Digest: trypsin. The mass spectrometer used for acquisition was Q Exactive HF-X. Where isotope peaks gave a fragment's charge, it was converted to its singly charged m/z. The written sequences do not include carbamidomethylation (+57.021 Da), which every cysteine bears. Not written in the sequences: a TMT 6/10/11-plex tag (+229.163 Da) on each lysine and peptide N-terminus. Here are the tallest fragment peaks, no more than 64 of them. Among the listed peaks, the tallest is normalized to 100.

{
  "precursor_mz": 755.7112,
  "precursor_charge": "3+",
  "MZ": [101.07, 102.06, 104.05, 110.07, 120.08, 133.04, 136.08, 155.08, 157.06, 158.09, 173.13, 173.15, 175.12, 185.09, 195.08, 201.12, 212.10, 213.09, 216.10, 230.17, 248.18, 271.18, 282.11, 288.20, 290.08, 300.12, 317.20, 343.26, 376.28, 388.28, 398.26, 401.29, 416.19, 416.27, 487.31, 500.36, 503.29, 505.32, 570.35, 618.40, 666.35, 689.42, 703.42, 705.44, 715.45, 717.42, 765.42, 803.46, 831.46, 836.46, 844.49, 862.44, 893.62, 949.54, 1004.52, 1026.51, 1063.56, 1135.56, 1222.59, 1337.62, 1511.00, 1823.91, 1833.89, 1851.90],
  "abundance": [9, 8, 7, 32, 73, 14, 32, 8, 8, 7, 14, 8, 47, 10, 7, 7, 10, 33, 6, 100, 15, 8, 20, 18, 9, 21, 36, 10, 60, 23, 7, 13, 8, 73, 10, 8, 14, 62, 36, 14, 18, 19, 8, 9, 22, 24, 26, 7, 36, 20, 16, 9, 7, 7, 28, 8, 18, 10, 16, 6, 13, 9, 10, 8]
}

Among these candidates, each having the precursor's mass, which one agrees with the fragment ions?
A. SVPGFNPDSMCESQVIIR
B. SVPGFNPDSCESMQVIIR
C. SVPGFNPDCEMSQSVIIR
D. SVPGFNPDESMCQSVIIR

A; SVPGFNPDSMCESQVIIR. In terms of matched b and y ions, the counts are 15 for A, 12 for B, 12 for C and 12 for D.

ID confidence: very high, 99%
Fragment annotation: 101.07: imm. Q, 102.06: imm. E, 104.05: imm. M, 120.08: imm. F, 133.04: imm. C(cam), 155.08: int PG, 158.09: y1-NH3, 175.12: y1, 185.09: int PD-CO, 212.10: int NP, 213.09: int PD, 216.10: int SQ, 230.17: whole tag, 271.18: y2-NH3, 282.11: int PDS-H2O, 288.20: y2, 290.08: int CE, 300.12: int PDS, 317.20: b1, 388.28: a2, 398.26: b2-H2O, 401.29: y3, 416.19: int PGFN, 416.27: b2, 500.36: y4, 570.35: b4, 689.42: a5, 715.45: y6, 717.42: b5, 803.46: a6, 831.46: b6, 844.49: y7, 1004.52: y8, 1026.51: b8-NH3, 1135.56: y9, 1222.59: y10, 1337.62: y11